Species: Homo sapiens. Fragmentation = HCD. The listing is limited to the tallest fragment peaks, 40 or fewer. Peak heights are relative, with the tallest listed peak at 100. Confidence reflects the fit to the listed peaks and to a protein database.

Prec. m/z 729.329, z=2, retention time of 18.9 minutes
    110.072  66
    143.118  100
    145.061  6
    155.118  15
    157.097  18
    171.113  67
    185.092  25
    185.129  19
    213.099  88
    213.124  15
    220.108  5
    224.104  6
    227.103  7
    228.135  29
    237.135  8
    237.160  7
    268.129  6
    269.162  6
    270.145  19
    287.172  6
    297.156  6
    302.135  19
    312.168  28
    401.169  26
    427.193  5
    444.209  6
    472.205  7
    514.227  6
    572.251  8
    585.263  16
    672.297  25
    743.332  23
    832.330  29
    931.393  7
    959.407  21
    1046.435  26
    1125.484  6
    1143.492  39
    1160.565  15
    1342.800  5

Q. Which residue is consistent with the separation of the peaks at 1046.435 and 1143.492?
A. Between the peaks lies a gap of 97.057, matching proline (P), for which the residue mass is 97.053.

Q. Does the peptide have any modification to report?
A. No, there is none to report.

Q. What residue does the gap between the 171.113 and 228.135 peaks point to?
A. That is a gap of 57.022, so it matches glycine (G) (residue mass 57.021).

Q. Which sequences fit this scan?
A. {"GIGSPSTDASASDVHG": "99%"}

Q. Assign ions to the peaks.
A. 110.072 immonium H | 143.118 a2 | 145.061 internal GS | 157.097 internal SP-CO | 171.113 b2 | 185.092 internal SP | 213.099 y2 | 228.135 b3 | 237.135 internal VH | 297.156 b4-H2O | 302.135 internal SDV | 312.168 y3 | 401.169 internal PSTD | 427.193 y4 | 472.205 internal PSTDA | 514.227 y5 | 572.251 y12++ | 585.263 y6 | 672.297 y7 | 743.332 y8 | 959.407 y10 | 1046.435 y11 | 1125.484 y12-H2O | 1143.492 y12

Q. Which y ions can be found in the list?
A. y2, y3, y4, y5, y6, y7, y8, y10, y11 and y12.

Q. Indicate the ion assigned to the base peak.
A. m/z 143.118 represents a2, namely the first 2 residues (GI), charge 1+, minus CO.

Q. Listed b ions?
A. b2 and b3.

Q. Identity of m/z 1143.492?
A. Identity of m/z 1143.492: y12 - the last 12 residues (PSTDASASDVHG), charge 1+.